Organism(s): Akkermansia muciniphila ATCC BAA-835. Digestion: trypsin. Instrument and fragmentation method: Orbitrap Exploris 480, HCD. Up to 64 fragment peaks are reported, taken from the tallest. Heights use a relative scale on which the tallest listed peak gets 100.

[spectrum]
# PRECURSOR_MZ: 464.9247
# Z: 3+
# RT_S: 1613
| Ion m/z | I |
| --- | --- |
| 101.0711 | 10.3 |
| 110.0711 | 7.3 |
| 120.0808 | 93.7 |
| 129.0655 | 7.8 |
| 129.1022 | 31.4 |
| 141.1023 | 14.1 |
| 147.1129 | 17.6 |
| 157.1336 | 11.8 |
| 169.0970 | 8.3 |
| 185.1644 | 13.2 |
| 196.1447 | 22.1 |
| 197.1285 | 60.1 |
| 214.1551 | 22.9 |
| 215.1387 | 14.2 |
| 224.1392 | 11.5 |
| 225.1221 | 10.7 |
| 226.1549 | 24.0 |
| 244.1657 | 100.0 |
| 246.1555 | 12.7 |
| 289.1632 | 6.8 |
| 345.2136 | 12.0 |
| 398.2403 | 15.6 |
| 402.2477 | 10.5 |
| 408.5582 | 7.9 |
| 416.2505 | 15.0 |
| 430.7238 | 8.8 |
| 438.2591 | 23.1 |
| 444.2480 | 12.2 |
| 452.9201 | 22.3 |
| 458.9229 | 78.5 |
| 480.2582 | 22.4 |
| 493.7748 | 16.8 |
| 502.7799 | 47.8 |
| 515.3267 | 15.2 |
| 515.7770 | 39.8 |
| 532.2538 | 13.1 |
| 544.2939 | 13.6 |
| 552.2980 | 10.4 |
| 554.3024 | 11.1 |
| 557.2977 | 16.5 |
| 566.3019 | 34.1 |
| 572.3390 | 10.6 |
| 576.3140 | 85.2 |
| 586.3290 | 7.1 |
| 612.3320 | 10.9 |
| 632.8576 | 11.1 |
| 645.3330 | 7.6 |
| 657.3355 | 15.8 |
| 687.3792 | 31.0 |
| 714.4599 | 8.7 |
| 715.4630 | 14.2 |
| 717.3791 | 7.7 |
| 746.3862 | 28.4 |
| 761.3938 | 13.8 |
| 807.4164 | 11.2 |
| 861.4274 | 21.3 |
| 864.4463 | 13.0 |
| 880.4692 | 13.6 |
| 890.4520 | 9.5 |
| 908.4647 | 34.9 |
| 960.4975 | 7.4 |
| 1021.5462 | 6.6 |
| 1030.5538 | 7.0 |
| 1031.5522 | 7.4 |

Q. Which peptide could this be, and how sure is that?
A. QLFERFGVATPK
Reliability: 0.99
Competing matches: none

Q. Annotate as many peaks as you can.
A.
a1: 101.0711
F immonium: 120.0808
y1-H2O: 129.1022
y1: 147.1129
a2: 214.1551
b2-H2O: 224.1392
b2-NH3: 225.1221
y2-H2O: 226.1549
y2: 244.1657
y3: 345.2136
y4-H2O: 398.2403
y4: 416.2505
b7-H2O^2: 430.7238
y8^2: 438.2591
precursor-H2O^3: 458.9229
b8-H2O^2: 480.2582
y9-H2O^2: 493.7748
y9^2: 502.7799
b9-H2O^2: 515.7770
b10-H2O^2: 566.3019
y6: 572.3390
y10^2: 576.3140
y11^2: 632.8576
b5-NH3: 657.3355
b7-NH3: 861.4274
b8-NH3: 960.4975
b9-H2O: 1030.5538
b9-H2O+i: 1031.5522

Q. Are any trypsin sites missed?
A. Missed sites: 1, after R5.

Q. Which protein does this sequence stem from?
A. Succinate--CoA ligase [ADP-forming] subunit beta (sucC, B2UMH5), residues 10 to 21.